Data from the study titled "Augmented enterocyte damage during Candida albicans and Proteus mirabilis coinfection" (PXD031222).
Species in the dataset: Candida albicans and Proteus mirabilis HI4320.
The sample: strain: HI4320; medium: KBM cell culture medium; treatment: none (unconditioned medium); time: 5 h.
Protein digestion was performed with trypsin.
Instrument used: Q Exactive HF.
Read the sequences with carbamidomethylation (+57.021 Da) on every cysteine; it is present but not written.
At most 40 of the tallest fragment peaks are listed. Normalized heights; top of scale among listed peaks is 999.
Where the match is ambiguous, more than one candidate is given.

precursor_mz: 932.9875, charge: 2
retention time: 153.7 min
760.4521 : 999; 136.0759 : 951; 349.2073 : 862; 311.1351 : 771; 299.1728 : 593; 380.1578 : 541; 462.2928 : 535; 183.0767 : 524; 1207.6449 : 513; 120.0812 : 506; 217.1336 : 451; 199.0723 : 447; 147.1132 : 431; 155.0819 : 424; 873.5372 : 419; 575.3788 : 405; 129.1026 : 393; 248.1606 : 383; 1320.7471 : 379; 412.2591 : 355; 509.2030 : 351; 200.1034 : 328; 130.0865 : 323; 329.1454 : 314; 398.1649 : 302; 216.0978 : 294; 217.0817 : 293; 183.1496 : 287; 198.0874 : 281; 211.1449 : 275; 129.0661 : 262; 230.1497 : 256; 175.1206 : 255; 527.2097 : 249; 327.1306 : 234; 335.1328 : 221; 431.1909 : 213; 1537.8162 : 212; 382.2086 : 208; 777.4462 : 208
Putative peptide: EAQSELGNYIGQLLTTK
Match confidence: 99%
Modified residues: none
Elemental formula: C81H133N21O29
Intensity explained: 67%
Bond coverage: 9 of 16
Peak identities:
mz,ion
760.45,y7
136.08,imm Y
349.21,y3
311.14,b3-H2O
299.17,int IGQ
462.29,y4
183.08,b2-H2O
199.07,int SE-H2O
147.11,y1
873.54,y8
575.38,y5
129.10,y1-H2O
248.16,y2
1320.75,y12
200.10,int AQ
130.09,y1-NH3
329.15,b3
398.16,b4-H2O
216.10,int QS
217.08,int SE
198.09,int QS-H2O
230.15,y2-H2O
527.21,b5-H2O
335.13,int GNY